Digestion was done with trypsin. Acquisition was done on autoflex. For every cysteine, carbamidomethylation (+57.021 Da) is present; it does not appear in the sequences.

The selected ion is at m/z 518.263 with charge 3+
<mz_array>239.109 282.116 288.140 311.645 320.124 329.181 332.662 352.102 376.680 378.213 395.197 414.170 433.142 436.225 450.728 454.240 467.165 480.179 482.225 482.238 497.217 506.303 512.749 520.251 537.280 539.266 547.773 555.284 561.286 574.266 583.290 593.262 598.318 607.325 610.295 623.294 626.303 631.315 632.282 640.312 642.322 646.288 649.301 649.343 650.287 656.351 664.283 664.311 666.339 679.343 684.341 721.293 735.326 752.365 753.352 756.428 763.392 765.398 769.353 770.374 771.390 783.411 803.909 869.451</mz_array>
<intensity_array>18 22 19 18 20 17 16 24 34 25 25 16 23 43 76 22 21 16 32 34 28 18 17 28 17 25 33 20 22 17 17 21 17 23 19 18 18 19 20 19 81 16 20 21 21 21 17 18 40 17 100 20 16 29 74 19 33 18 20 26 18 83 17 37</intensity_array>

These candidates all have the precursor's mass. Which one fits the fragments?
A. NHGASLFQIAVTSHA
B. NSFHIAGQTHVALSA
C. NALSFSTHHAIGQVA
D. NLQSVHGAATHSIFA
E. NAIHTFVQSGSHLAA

Option: E; peptide: NAIHTFVQSGSHLAA. The b and y ions that match come to 0 for A, 0 for B, 0 for C, 1 for D and 9 for E.

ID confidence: 99%
Assignments:
684.341: b6
783.411: b7
642.322: y7
753.352: y8-NH3
436.225: b4
666.339: b6-H2O
869.451: y9
752.365: y8-H2O
520.251: b5-NH3
770.374: y8
282.116: int(GSH)
656.351: a6
555.284: y6
640.312: b12²⁺
631.315: b12-H2O²⁺
765.398: b7-H2O
537.280: b5